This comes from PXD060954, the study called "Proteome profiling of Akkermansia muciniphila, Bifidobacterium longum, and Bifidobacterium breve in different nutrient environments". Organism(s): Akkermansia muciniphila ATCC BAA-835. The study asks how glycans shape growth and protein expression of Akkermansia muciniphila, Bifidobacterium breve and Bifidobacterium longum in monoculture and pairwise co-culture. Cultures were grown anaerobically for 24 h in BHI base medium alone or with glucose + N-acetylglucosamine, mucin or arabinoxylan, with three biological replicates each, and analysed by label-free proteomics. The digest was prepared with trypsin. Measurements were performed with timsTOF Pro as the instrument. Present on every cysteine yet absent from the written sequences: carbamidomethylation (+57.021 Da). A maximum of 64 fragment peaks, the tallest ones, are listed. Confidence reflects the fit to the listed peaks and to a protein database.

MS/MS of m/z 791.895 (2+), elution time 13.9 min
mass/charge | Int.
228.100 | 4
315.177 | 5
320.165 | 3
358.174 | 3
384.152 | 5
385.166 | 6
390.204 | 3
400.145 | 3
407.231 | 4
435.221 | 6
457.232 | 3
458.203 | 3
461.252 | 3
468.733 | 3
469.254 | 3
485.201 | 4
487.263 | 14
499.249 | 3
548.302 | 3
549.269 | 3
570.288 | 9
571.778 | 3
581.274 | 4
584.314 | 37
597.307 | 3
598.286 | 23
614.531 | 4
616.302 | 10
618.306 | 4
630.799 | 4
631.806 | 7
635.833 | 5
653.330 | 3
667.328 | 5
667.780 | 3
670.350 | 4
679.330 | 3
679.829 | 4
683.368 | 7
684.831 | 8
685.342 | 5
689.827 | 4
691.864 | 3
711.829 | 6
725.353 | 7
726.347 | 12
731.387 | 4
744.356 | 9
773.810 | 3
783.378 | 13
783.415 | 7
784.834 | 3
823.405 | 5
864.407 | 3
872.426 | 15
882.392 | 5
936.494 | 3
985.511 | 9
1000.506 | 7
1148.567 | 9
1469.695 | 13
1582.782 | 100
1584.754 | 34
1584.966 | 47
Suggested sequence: LTGYYLQQEPSAGR (high, 99%)
Theoretical neutral mass: 1581.7787 Da
Cleavages seen: 9 of 13
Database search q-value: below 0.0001
Protein match: Uncharacterized protein (Amuc_1670, B2UM44)
Protein's organism: Akkermansia muciniphila
Observed mass: 1581.775 Da
Fragment assignments: internal GYY 384.152 | y4 390.204 | a4 407.231 | b4 435.221 | y5-H2O 469.254 | internal TGYY 485.201 | y5 487.263 | internal LQQE 499.249 | a5 570.288 | b5 598.286 | y6 616.302 | y12 2+ 684.831 | y7-H2O 726.347 | y7 744.356 | precursor-NH3 2+ 783.378 | y8 872.426 | y9 985.511 | y10 1148.567 | y13 1469.695 | precursor 1582.782